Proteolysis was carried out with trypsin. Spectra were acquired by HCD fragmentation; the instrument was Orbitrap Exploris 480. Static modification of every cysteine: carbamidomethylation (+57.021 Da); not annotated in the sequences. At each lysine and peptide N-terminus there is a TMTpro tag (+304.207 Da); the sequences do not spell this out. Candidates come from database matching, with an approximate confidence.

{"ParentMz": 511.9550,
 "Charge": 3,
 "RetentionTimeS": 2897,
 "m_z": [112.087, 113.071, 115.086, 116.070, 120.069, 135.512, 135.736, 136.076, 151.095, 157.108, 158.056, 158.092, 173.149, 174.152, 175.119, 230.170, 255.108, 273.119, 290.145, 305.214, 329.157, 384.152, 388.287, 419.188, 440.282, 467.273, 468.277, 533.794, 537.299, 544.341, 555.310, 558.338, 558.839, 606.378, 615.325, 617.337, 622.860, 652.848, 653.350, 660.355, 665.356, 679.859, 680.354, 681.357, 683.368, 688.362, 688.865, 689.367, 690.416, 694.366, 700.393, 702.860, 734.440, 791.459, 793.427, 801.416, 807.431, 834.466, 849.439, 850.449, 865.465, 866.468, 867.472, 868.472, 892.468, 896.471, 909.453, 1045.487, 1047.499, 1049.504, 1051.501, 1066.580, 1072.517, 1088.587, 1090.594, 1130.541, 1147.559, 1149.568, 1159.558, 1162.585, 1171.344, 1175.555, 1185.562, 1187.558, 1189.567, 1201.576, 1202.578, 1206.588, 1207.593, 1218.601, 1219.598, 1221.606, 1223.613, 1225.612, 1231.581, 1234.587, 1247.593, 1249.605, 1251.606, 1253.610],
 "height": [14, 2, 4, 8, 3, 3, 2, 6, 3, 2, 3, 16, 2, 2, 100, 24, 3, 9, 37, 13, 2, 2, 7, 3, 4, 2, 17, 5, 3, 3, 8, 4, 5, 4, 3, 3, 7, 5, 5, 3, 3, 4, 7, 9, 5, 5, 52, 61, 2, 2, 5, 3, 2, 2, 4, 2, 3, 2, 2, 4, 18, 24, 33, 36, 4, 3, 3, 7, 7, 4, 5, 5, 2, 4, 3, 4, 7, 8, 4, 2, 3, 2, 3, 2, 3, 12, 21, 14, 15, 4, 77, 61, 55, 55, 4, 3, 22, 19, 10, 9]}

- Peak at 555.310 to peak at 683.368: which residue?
  Gap: 128.058 | Match: glutamine (Q) | Residue mass: 128.059

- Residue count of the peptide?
  Number of residues: 7.

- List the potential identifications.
  #1 YSQKEDR (confidence 99%)

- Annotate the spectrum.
  112.087 immonium R-NH3, 136.076 immonium Y, 157.108 y1-H2O+, 158.092 y1-NH3+, 175.119 y1+, 273.119 y2-NH3+, 290.145 y2+, 305.214 tag ion, 419.188 y3+, 440.282 a1+, 468.277 b1+, 533.794 y6++, 537.299 b2-H2O+, 555.310 b2+, 558.338 b4++, 558.839 b4++ isotope, 622.860 b5++, 665.356 b3-H2O+, 683.368 b3+, 834.466 y4-NH3+, 1066.580 y6+

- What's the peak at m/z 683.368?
  At m/z 683.368 the ion is b3+, which denotes the first 3 residues (YSQ), charge 1+.

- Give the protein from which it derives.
  Tropomyosin alpha-1 chain (TPM1, P09493), residues 214 to 220.

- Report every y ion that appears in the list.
  y1, y2, y3 and y6.